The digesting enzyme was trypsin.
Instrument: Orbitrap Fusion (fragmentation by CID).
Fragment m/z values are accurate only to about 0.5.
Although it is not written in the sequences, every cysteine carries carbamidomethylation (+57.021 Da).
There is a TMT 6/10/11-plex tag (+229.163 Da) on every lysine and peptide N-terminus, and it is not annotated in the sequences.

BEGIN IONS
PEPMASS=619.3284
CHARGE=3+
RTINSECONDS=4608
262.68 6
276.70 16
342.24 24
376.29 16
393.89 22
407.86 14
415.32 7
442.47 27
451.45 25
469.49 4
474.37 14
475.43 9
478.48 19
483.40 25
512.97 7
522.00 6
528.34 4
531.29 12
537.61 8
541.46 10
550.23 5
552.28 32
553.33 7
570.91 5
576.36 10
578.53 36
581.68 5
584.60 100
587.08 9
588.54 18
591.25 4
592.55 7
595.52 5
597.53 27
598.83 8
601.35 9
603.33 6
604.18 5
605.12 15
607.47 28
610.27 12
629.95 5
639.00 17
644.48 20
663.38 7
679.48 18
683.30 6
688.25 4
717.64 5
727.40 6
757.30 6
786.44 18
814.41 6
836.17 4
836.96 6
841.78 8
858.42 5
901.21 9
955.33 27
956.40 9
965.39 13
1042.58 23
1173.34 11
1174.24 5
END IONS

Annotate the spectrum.
b3++ 276.70, b4++ 342.24, b5++ 407.86, b2 415.32, b6++ 451.45, y8++ 478.48, y9++ 522.00, y4 531.29, b8-H2O++ 541.46, b8++ 550.23, b3 552.28, b3 isotope 553.33, y10-H2O++ 578.53, y5 or y11-NH3++ 644.48, b10++ 663.38, b4 683.30, b11++ 727.40, a5 786.44, b5 814.41, b13++ 841.78, y7 858.42, y9 1042.58

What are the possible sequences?
  ANHMMSPTLIQIDR, confident

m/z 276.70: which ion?
Peak at m/z 276.70, assigned b3++: the first 3 residues (ANH), charge 2+.

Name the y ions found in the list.
y4, y7, y8 and y9.

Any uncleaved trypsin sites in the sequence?
No missed sites.